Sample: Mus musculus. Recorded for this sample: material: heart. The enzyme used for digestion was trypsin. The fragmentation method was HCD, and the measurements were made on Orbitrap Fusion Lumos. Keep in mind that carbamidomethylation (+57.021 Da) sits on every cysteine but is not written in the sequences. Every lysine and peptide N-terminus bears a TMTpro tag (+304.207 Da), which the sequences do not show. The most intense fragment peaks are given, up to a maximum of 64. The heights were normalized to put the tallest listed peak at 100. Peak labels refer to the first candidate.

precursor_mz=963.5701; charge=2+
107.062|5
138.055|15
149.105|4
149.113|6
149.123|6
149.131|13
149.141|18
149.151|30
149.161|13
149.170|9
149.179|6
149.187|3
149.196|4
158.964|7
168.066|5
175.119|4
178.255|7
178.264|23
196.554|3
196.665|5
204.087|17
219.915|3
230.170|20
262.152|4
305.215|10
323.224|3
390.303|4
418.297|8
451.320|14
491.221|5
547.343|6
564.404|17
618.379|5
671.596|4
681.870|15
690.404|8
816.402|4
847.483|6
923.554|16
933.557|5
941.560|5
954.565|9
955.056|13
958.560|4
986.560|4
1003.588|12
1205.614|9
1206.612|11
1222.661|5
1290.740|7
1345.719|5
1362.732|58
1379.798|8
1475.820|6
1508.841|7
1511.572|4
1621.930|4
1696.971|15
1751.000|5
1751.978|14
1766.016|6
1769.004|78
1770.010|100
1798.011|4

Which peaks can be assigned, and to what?
y1 451.320; y2 564.404; y5 923.554; y9 1379.798; y9 2+ 690.404; y10 1508.841; b1 418.297; b2 547.343; b3 618.379; b5 847.483; b6 1003.588; b9 1362.732; b9 2+ 681.870; b10 1475.820; y8-H2O 1290.740; b6-NH3 986.560; b9-NH3 1345.719; a1 390.303; precursor-H2O 2+ 954.565; precursor-NH3 2+ 955.056; intact tag 305.215

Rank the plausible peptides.
LEAQTRPFDLK
Match confidence: 0.99